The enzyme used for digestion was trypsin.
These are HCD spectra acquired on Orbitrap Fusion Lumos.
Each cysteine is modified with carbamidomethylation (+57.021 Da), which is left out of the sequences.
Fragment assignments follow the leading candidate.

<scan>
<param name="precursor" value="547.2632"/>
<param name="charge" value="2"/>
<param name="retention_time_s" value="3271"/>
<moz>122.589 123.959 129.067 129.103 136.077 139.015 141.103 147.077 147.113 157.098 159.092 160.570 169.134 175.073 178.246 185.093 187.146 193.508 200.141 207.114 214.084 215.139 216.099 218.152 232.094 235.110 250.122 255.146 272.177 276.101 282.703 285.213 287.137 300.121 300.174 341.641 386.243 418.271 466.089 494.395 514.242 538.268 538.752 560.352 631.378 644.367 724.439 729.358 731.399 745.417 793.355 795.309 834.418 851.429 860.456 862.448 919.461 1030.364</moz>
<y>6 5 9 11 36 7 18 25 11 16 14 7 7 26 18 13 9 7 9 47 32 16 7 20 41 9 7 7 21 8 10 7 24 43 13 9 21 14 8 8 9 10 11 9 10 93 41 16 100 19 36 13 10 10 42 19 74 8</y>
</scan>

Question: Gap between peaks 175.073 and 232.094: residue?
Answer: Gap: 57.021 | Match: glycine (G) | Residue mass: 57.021

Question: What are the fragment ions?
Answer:
* 147.113 = y1 +K
* 218.152 = y2 +A
* 418.271 = y4 +SI
* 644.367 = y6 +PE
* 731.399 = y7 +S
* 862.448 = y8 +M
* 919.461 = y9 +G
* 175.073 = b2 +SS
* 232.094 = b3 +G
* 129.103 = y1-H2O
* 200.141 = y2-H2O
* 214.084 = b3-H2O
* 147.077 = a2
* 538.268 = precursor-H2O^2
* 538.752 = precursor-NH3^2
* 157.098 = SP-CO internal
* 185.093 = SP internal

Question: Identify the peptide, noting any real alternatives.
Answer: SSGMSPESIAK 0.99

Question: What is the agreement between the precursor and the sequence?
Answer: Computed m/z 547.2633, giving -0.3 ppm error.

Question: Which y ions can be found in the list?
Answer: y1, y2, y4, y6, y7, y8 and y9.